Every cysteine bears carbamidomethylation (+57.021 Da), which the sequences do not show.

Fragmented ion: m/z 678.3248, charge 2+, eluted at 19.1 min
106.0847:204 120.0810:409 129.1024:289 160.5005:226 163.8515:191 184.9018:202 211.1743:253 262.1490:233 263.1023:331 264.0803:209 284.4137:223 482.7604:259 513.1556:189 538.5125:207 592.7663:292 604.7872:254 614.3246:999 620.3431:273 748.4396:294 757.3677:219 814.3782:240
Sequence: FDESEKTKESR
Estimated probability: 0.99
PTMs: none | Chemical formula: C56H90N16O23 | Monoisotopic mass: 1354.6365 Da | Error: -1.1 ppm | Matched intensity: 34% | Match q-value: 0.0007 | Precursor neutral mass: 1354.635 Da | Stretches of unproven order: S4-E5, T7-E9, S10-R11
Identified fragments: Imm-F 120.08, b2 263.10, y6 748.44, y5 620.34, y8^2+ 482.76, y10^2+ 604.79, y2 262.15

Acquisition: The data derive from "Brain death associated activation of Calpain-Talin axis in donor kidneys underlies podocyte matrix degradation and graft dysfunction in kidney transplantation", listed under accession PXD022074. Species of origin: Homo sapiens. The enzyme used for digestion was trypsin. The data come from Q Exactive HF.